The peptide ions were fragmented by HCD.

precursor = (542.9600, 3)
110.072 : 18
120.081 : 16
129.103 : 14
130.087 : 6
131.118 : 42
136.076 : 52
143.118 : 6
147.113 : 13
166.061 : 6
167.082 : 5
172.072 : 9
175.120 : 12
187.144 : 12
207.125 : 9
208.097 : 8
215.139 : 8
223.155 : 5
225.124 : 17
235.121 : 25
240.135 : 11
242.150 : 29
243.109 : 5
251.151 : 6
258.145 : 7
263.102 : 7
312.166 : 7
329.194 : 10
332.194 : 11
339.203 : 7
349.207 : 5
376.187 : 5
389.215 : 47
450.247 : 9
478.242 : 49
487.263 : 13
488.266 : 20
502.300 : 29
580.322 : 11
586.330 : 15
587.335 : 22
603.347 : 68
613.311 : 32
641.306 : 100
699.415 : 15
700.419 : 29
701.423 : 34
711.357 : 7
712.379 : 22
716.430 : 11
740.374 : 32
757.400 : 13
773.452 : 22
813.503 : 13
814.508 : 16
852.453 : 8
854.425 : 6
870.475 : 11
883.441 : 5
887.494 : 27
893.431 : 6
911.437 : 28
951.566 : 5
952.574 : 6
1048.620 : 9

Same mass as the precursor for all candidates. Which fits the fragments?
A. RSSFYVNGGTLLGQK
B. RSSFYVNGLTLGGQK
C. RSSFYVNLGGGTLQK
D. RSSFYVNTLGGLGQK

B, that is, RSSFYVNGLTLGGQK. Matched b and y fragment ions: 10 for A, 13 for B, 8 for C and 9 for D.

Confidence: 99%
Annotated peaks:
Imm-F 120.081
y1-H2O 129.103
y1-NH3 130.087
Imm-Y 136.076
y1 147.113
internal NG 172.072
internal LT-CO 187.144
internal LT 215.139
internal GGQ 243.109
y2-NH3 258.145
y3 332.194
y4 389.215
a4 450.247
b4 478.242
y5 502.300
y6 603.347
a5 613.311
b5 641.306
a6 712.379
y7 716.430
b6 740.374
y8 773.452
b7 854.425
y9-NH3 870.475
a8 883.441
y9 887.494
b8-H2O 893.431
b8 911.437